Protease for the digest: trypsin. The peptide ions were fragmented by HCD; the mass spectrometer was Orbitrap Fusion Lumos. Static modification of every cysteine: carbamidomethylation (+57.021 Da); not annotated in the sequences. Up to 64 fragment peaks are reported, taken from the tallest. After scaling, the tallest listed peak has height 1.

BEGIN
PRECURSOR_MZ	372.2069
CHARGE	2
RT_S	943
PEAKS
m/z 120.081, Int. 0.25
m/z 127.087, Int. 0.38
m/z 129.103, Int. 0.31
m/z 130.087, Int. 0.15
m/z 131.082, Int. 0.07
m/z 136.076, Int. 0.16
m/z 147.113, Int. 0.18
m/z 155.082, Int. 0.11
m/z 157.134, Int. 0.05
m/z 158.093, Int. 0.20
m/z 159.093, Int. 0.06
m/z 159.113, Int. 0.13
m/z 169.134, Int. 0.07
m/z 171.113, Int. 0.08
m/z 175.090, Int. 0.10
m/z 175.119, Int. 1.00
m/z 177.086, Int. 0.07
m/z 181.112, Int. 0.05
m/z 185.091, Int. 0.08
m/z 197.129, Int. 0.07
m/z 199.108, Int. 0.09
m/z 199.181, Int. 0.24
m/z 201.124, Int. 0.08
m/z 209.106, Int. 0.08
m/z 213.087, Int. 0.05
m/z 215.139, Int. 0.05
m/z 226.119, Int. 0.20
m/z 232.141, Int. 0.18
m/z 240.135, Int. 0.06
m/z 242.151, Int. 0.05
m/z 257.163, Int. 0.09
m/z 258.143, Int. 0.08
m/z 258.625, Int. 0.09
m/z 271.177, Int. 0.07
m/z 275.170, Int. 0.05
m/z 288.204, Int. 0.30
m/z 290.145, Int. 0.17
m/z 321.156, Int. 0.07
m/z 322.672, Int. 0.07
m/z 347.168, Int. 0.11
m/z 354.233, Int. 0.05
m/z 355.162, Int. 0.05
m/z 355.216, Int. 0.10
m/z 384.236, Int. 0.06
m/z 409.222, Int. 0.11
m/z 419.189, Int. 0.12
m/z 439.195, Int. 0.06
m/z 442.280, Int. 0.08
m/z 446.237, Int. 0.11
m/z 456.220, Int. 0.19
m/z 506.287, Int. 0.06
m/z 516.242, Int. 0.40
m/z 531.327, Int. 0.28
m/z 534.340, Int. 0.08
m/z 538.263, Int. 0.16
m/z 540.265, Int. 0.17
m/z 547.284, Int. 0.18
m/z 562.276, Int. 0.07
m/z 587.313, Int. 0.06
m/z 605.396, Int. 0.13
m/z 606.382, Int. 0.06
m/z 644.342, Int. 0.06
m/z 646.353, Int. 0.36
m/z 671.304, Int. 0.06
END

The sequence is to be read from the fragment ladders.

The neutral mass is 742.399 Da for the 2+ precursor at m/z 372.2069.

The y-ion series, read from the C-terminus, with a start of 19.018 (water plus a proton):
y1 175.119: +156.101 = R
y2 232.141: +57.022 = G
y3 347.168: +115.027 = D
y4 446.237: +99.069 = V
y5 547.284: +101.047 = T
y6 644.342: +97.058 = P
Mass difference, last y ion to MH+: 99.06 = V

The peptide that matches is VPTVDGR, with a calculated mass of 742.397 Da.

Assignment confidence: near certain
Fragment annotation:
y(1) 175.119
y(1)-NH3 158.093
y(2) 232.141
y(5) 547.284
y(4) 446.237
y(3) 347.168
a(2) 169.134
y(6) 2+ 322.672
b(2) 197.129
y(6) 644.342